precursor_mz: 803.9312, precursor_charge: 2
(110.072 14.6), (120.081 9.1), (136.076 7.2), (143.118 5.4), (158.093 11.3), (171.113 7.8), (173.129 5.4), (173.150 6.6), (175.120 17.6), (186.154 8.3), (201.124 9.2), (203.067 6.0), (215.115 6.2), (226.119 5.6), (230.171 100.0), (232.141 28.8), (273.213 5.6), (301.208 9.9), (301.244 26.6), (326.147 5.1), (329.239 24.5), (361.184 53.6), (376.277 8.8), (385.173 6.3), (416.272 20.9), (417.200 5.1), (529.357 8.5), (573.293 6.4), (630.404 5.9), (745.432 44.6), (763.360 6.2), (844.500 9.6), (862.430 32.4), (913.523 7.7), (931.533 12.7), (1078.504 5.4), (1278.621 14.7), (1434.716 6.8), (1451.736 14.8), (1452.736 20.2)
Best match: (tmt)-VSLTN(deam)VSISDEGR - 0.99
Modified residues: a TMT 6/10/11-plex tag on the N-terminus and deamidation on N5
Backbone bonds with an ion: 10 of 12
Organism: Mus musculus
Stretches of unproven order: I8-D10
Assignments:
mz,ion
230.17,intact tag
361.18,y_3
745.43,b_5
862.43,y_8
232.14,y_2
301.24,a_1
329.24,b_1
416.27,b_2
175.12,y_1
1278.62,y_12
931.53,b_7
158.09,y_1-NH3
844.50,b_6
201.12,internal SL
529.36,b_3
913.52,b_7-H2O
215.12,y_2-NH3
763.36,y_7
203.07,internal SD
630.40,b_4
1078.50,y_10
173.13,internal SL-CO
417.20,internal SLTN(deam)

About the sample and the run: The biological source of the sample is Mus musculus. Sample details: strain: C57BL/6J; material: pancreatic islets.